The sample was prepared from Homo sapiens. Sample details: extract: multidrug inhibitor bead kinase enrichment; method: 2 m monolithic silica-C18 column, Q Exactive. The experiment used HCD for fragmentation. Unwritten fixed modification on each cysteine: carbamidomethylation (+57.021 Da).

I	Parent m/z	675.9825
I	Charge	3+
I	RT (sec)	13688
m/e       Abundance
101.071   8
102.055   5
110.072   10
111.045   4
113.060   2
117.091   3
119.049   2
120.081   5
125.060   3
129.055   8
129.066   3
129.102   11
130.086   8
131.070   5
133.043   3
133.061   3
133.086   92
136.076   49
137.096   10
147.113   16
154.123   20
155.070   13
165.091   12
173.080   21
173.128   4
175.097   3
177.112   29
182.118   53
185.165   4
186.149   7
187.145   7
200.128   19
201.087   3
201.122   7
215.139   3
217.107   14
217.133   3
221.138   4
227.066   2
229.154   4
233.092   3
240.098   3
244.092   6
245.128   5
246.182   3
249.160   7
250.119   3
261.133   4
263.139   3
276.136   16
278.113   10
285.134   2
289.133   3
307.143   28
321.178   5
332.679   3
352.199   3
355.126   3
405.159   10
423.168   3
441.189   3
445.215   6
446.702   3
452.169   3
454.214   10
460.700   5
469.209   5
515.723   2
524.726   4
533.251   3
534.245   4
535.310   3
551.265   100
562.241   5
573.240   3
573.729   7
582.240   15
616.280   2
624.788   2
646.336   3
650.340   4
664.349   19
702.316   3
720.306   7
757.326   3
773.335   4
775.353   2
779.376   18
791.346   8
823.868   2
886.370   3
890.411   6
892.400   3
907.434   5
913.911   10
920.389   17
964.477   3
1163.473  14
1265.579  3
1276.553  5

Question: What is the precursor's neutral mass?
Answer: 2024.926 Da, found by subtracting 1.00728 from the m/z and multiplying the difference by 3.

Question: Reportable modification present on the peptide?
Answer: No.

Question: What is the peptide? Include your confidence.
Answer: AKYNFHGTAEQDLPFCK
Posterior probability: 90%

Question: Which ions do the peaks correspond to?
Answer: 101.07 -> imm Q, 102.06 -> imm E, 110.07 -> imm H, 120.08 -> imm F, 129.10 -> y1-H2O, 130.09 -> y1-NH3, 133.04 -> imm C(cam), 136.08 -> imm Y, 147.11 -> y1, 276.14 -> y4++, 289.13 -> y2-H2O, 307.14 -> y2, 332.68 -> y5++, 405.16 -> internal-PFC, 445.22 -> y7-H2O++, 454.21 -> y3, 533.25 -> y4-H2O, 551.27 -> y4, 562.24 -> internal-YNFH, 624.79 -> y11-NH3++, 664.35 -> y5, 775.35 -> y13++, 779.38 -> y6, 823.87 -> y14-NH3++, 890.41 -> y7-NH3, 907.43 -> y7, 913.91 -> y15++, 1265.58 -> y11

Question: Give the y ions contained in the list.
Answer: y1, y2, y3, y4, y5, y6, y7, y11, y13 and y15.

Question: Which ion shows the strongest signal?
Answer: m/z 551.265, ion y4, the last 4 residues (PFCK), charge 1+.

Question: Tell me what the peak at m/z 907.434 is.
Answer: The signal at m/z 907.434 is annotated y7: the last 7 residues (QDLPFCK), charge 1+.